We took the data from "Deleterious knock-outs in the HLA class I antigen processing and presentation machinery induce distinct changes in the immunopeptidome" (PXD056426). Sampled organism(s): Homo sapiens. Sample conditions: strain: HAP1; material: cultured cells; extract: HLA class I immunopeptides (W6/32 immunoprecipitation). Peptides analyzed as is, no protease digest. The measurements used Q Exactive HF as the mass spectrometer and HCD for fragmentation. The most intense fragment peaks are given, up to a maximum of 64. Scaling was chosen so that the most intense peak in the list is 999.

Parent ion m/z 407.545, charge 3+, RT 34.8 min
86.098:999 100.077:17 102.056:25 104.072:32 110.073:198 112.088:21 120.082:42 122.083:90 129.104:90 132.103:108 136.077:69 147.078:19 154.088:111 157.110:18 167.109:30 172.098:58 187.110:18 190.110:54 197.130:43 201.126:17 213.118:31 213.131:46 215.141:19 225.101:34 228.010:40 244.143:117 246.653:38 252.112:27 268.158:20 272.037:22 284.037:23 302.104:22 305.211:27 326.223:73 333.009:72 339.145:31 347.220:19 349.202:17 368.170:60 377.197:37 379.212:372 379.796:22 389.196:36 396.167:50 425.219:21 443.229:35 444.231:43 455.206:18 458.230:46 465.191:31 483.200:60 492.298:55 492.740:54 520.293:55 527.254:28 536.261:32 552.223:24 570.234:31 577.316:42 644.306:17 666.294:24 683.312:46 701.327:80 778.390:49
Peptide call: RSYIGSNHSSL (high, 99%)
Matched intensity: 64%
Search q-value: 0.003
Organism: Homo sapiens
Neutral mass: 1219.613 Da
Stretches of unproven order: R1-S2, Y3-I4, S6-N7
Fragment matches:
L/I immonium 86.098
H immonium 110.073
R-NH3 immonium 112.088
y1 132.103
Y immonium 136.077
y2-H2O 201.126
internal HS 225.101
b2 244.143
internal NH 252.112
internal SNH 339.145
a3 379.212
b3-H2O 389.196
internal GSNH 396.167
y4-H2O 425.219
y4 443.229
b8++ 458.230
a4 492.298
b9-H2O++ 492.740
b4 520.293
b10-H2O++ 536.261
b5 577.316
y6 644.306
y7-H2O 683.312
y7 701.327
b7 778.390